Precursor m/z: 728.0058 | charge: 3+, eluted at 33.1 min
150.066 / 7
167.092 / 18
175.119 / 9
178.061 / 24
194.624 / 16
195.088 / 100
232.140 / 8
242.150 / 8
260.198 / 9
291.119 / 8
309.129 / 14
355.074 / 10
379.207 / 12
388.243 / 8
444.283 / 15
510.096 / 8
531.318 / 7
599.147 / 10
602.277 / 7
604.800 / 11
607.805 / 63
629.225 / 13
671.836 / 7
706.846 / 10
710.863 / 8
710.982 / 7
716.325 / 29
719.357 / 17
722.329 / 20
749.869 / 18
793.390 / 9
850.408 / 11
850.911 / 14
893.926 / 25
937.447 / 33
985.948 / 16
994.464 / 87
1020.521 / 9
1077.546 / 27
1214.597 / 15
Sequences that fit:
- GHNSSNSPSLQAGGAEGAGDRGR (confidence 90%)
Mods: none; Chemical formula: C84H136N34O35; Mass error: +2.2 ppm; Matched intensity: 57%; Bond coverage: 9 of 22; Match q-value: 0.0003; Stretches of unproven order: G1-H2, P8-D20
Annotation:
mz,ion
195.09,b2
994.46,y21(2+)
937.45,y20(2+)
893.93,y19(2+)
722.33,prec-NH3(3+)
749.87,y16(2+)
167.09,a2
985.95,y21-NH3(2+)
194.62,y3(2+)
850.91,y18(2+) isotope
309.13,b3
850.41,y18(2+)
175.12,y1
793.39,y17(2+)
232.14,y2
388.24,y3
291.12,b3-H2O
242.15,internal-LQ

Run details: Species listed for the study: Homo sapiens and Mus musculus. Proteolysis was carried out with trypsin. MS/MS acquired on Q Exactive.